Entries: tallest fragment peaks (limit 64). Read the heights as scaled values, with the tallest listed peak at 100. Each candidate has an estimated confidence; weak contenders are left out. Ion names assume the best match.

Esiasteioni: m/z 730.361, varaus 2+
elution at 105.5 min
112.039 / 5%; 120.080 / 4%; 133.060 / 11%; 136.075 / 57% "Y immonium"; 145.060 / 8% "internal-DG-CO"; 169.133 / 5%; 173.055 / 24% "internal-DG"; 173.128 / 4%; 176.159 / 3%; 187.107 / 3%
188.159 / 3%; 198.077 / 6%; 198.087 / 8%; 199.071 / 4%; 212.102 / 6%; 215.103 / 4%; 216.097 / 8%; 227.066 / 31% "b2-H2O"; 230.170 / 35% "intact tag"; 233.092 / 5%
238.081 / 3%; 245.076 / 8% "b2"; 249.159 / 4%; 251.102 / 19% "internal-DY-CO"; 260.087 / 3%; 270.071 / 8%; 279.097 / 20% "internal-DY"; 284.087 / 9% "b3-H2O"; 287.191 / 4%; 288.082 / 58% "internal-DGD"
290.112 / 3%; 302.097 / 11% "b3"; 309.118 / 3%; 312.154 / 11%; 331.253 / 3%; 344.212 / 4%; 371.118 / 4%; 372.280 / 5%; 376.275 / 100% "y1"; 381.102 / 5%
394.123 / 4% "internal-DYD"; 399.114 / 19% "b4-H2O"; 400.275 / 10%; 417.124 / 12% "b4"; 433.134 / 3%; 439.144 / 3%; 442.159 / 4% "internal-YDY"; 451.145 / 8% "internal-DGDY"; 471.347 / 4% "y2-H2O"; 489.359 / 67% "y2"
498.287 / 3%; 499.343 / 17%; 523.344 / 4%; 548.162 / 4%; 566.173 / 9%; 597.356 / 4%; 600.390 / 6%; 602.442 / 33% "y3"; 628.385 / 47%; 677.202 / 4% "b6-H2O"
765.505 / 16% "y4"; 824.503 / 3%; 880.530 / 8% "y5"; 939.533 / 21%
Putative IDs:
* (+42.01)-SDGDYDYLIK(+229.16) [0.99]
Molecular formula: C63[13C]4H99N12[15N]O23
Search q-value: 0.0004
Stretches of unproven order: S1-D2

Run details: The sample derives from Homo sapiens. Digest: trypsin. The experiment used Q Exactive as its mass spectrometer.